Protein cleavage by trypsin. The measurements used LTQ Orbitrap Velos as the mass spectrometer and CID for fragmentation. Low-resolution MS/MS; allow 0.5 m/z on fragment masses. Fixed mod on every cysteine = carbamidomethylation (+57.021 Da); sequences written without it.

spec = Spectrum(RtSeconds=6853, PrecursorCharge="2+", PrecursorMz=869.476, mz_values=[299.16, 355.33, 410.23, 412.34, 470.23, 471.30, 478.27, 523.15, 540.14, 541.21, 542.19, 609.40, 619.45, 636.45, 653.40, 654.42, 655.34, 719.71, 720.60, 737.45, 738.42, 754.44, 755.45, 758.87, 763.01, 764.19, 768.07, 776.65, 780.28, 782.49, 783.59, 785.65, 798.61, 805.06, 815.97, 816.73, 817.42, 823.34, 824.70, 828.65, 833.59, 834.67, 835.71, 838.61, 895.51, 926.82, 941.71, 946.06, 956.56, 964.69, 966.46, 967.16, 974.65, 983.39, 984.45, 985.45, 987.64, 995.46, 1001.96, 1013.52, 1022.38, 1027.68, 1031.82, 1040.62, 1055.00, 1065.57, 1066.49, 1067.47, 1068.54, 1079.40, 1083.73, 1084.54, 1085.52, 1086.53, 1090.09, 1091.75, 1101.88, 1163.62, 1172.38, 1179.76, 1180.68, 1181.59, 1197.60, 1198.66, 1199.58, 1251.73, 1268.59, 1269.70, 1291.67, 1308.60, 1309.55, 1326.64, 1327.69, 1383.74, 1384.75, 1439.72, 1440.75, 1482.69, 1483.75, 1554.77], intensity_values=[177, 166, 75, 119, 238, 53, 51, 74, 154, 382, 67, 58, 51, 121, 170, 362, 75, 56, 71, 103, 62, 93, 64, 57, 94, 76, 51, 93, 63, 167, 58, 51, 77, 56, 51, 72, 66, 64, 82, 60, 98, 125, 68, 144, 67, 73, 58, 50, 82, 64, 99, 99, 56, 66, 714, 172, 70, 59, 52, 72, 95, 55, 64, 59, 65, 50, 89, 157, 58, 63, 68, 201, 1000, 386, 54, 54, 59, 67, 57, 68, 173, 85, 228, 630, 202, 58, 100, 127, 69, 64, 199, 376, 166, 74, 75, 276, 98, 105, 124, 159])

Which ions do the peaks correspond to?
355.33 (y3), 470.23 (y4), 541.21 (y5), 654.42 (y6), 782.49 (y7), 984.45 (y9), 1085.52 (y10), 1198.66 (y11), 1326.64 (y12), 1439.72 (y13), 299.16 (b3), 412.34 (b4), 540.14 (b5), 653.40 (b6), 754.44 (b7), 956.56 (b9), 1084.54 (b10), 1197.60 (b11), 1268.59 (b12), 1383.74 (b13), 1482.69 (b14), 966.46 (y9-H2O), 1308.60 (y12-H2O), 1309.55 (y12-NH3), 737.45 (b7-NH3), 1066.49 (b10-H2O), 1251.73 (b12-NH3), 636.45 (b6-NH3 or y6-H2O), 1067.47 (b10-NH3 or y10-H2O), 1180.68 (b11-NH3 or y11-H2O), 471.30 (y4 iso1), 542.19 (y5 iso1), 655.34 (y6 iso1), 738.42 (b7-NH3 iso1), 783.59 (y7 iso1), 985.45 (y9 iso1), 1086.53 (y10 iso1), 1199.58 (y11 iso1), 1327.69 (y12 iso1), 1384.75 (b13 iso1), 1440.75 (y13 iso1)

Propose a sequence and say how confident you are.
NALLQLTDSQIADVAR(+10)
Estimated probability: 99%

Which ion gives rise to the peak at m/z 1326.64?
The peak at m/z 1326.64 is y12: the last 12 residues (QLTDSQIADVAR), charge 1+.

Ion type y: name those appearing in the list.
y3, y4, y5, y6, y7, y9, y10, y11, y12 and y13.